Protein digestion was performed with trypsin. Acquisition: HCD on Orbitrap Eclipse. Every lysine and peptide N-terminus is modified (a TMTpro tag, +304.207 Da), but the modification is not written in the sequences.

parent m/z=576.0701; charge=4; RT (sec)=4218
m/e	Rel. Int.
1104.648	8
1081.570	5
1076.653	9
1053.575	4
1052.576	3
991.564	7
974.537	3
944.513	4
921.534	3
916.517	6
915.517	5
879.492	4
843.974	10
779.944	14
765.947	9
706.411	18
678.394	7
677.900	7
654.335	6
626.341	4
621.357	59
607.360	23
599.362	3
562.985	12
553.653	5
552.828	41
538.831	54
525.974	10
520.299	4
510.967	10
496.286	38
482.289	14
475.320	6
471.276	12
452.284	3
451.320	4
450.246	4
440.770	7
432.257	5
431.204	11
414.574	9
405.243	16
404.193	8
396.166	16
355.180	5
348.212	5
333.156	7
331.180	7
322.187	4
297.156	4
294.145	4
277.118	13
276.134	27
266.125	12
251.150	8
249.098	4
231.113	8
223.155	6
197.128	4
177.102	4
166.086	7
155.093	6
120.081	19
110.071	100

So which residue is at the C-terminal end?
That is phenylalanine (F).

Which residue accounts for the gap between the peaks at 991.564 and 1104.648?
The residue mass of leucine or isoleucine (L/I) is 113.084, which matches the gap of 113.084.

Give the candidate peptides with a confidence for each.
FSRPAQLHIGFQALHQF
Estimated confidence: very high

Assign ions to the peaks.
y1 at 166.086 | y2 at 294.145 | y3 at 431.204 | b1 at 452.284 | b3++ at 348.212 | b5++ at 432.257 | b6 at 991.564 | b6++ at 496.286 | b7 at 1104.648 | b7++ at 552.828 | b8++ at 621.357 | b8+++ at 414.574 | b9++ at 677.900 | b10++ at 706.411 | b10+++ at 471.276 | b11++ at 779.944 | b11+++ at 520.299 | b12++ at 843.974 | b12+++ at 562.985 | b13++ at 879.492 | y2-H2O at 276.134 | y2-NH3 at 277.118 | b3-NH3 at 678.394 | b6-NH3 at 974.537 | a7 at 1076.653 | int. LH-CO at 223.155 | int. LH at 251.150 | int. HQ at 266.125 | int. PAQ at 297.156 | int. ALH at 322.187 | int. GFQ at 333.156 | int. GFQA at 404.193 | int. AQLH at 450.246 | immonium H at 110.071 | immonium F at 120.081

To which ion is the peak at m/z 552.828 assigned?
The ion observed at m/z 552.828 is b7++. It represents the first 7 residues (FSRPAQL), charge 2+.

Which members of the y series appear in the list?
y1, y2 and y3.